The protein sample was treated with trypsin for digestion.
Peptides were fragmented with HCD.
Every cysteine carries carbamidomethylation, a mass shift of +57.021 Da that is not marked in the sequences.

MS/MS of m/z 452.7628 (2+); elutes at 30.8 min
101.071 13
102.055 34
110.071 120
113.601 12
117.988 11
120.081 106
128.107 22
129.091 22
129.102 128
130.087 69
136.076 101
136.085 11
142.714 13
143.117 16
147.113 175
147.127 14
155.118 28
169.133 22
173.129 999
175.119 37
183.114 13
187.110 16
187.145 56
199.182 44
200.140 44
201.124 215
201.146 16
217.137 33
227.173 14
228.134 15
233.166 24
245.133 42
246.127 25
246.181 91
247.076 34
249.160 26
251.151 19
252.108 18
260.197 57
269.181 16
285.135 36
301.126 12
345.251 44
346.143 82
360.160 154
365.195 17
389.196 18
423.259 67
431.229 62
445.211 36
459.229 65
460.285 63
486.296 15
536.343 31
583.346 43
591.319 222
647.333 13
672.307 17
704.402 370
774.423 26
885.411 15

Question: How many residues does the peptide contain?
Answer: 8 residues.

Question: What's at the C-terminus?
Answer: Lysine, K.

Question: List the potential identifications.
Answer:
  SLIMDVVK (0.99)

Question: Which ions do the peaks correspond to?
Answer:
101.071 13 unassigned
102.055 34 unassigned
110.071 120 unassigned
113.601 12 unassigned
117.988 11 unassigned
120.081 106 unassigned
128.107 22 unassigned
129.091 22 unassigned
129.102 128 y1-H2O
130.087 69 y1-NH3
136.076 101 unassigned
136.085 11 unassigned
142.714 13 unassigned
143.117 16 unassigned
147.113 175 y1
147.127 14 unassigned
155.118 28 unassigned
169.133 22 unassigned
173.129 999 a2
175.119 37 unassigned
183.114 13 b2-H2O
187.110 16 unassigned
187.145 56 unassigned
199.182 44 unassigned
200.140 44 unassigned
201.124 215 b2
201.146 16 unassigned
217.137 33 int. IM-CO
227.173 14 unassigned
228.134 15 unassigned
233.166 24 unassigned
245.133 42 int. IM
246.127 25 unassigned
246.181 91 y2
247.076 34 int. MD
249.160 26 unassigned
251.151 19 unassigned
252.108 18 unassigned
260.197 57 unassigned
269.181 16 unassigned
285.135 36 unassigned
301.126 12 unassigned
345.251 44 y3
346.143 82 int. MDV
360.160 154 int. IMD
365.195 17 unassigned
389.196 18 unassigned
423.259 67 unassigned
431.229 62 unassigned
445.211 36 int. MDVV
459.229 65 int. IMDV
460.285 63 unassigned
486.296 15 unassigned
536.343 31 unassigned
583.346 43 unassigned
591.319 222 y5
647.333 13 unassigned
672.307 17 unassigned
704.402 370 y6
774.423 26 unassigned
885.411 15 unassigned

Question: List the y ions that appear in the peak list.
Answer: y1, y2, y3, y5 and y6.

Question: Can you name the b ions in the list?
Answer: b2.

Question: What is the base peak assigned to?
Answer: m/z 173.129 = a2; the first 2 residues (SL), charge 1+, minus CO.

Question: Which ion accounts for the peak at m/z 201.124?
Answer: What appears at m/z 201.124 is b2, namely the first 2 residues (SL), charge 1+.